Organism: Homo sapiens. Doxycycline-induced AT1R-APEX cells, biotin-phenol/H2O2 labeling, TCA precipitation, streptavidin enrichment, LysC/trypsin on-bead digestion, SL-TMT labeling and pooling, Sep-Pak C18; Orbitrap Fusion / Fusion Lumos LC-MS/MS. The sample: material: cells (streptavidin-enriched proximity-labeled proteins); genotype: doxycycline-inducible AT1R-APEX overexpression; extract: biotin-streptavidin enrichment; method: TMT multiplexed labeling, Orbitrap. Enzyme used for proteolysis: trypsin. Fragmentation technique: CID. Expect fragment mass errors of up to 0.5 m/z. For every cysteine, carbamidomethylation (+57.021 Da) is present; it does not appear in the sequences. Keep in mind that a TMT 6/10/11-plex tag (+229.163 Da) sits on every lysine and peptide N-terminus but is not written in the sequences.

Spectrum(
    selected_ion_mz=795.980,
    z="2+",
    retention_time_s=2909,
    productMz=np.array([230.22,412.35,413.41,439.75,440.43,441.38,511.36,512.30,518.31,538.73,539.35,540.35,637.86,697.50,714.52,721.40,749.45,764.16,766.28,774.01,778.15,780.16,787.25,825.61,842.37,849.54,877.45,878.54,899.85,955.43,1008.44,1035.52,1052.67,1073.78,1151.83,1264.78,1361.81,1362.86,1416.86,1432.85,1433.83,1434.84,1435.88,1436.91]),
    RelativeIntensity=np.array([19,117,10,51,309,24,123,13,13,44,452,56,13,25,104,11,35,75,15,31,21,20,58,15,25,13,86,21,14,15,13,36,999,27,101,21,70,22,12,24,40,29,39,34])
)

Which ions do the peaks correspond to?
y9: 1052.67
b3: 539.35
b2: 440.43
a3: 511.36
a2: 412.35
y6: 714.52
y10: 1151.83
b6: 877.45
precursor-H2O++: 787.25
b3 M+1: 540.35
y9-NH3: 1035.52
b5: 749.45
b8: 1073.78
y7: 842.37
y6-NH3: 697.50
b2 M+1: 441.38
y11: 1264.78
b6 M+1: 878.54
y4: 518.31
b11: 1416.86

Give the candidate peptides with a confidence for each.
PLVPLQPVTQNR
Chance of being right: 0.99
Could also be: none